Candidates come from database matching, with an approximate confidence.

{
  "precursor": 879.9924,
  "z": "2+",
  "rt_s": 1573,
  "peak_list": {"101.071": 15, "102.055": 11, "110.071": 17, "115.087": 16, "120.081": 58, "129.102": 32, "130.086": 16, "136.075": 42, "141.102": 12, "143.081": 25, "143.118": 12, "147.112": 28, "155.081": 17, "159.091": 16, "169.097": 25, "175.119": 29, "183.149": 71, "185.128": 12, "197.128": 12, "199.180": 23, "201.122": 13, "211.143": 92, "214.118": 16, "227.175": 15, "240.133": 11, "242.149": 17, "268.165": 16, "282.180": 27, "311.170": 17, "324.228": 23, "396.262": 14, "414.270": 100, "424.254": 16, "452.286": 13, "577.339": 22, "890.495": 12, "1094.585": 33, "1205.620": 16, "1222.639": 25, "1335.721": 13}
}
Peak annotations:
147.112 y1 +K
414.270 y4 +PGI
890.495 y8
1094.585 y10 +GF
1222.639 y11 +Q
1335.721 y12 +I
143.081 b2 +AA
214.118 b3 +A
311.170 b4 +P
424.254 b5 +L
129.102 y1-H2O
130.086 y1-NH3
396.262 y4-H2O
1205.620 y11-NH3
115.087 a2
141.102 internal AP-CO
155.081 internal PG
169.097 internal AP
183.149 internal PL-CO
185.128 internal AL
199.180 internal LI-CO
211.143 internal PL
227.175 internal LI
240.133 internal AAP
242.149 internal IQ
268.165 internal PGI
282.180 internal APL
324.228 internal PLI
452.286 internal PLIQ
101.071 imm(Q)
102.055 imm(E)
120.081 imm(F)
136.075 imm(Y)
Suggested sequence: AAAPLIQGFEALYPGIK, high
Modifications: none
Molecular formula: C84H131N19O22
Calculated mass: 1757.9716 Da
Precursor mass error: -0.8 ppm
Explained intensity: 88%
Bonds covered: 9 of 16

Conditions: Protease used: trypsin. Spectra were acquired by HCD fragmentation; the instrument was Q Exactive HF.